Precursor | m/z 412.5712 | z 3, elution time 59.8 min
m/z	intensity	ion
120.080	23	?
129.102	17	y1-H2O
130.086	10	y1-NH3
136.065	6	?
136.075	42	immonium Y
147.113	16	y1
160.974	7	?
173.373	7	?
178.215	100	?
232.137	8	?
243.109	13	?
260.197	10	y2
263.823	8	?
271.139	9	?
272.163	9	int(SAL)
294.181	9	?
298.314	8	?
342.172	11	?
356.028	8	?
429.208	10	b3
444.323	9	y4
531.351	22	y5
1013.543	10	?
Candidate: AK(gg)DLYSALIK [0.99]
Modified residues: a diglycine remnant of ubiquitin on K2 | Elemental formula: C56H94N14O17 | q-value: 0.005 | Source protein: CAAX prenyl protease 1 homolog (ZMPSTE24, O75844) | Protein positions: 428-437 | Species: Homo sapiens | Observed mass: 1234.692 Da | Residues whose order the peaks leave open: A1-D3, L4-Y5, A7-L8

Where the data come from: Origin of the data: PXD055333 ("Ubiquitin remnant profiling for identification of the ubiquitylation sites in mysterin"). The sample was obtained from Homo sapiens. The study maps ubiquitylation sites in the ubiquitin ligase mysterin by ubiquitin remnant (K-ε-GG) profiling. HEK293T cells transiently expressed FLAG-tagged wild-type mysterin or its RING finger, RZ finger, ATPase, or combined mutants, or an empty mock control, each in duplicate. The proteins had been digested by trypsin. Instrument used: Orbitrap Fusion Lumos. Fragmentation used: HCD.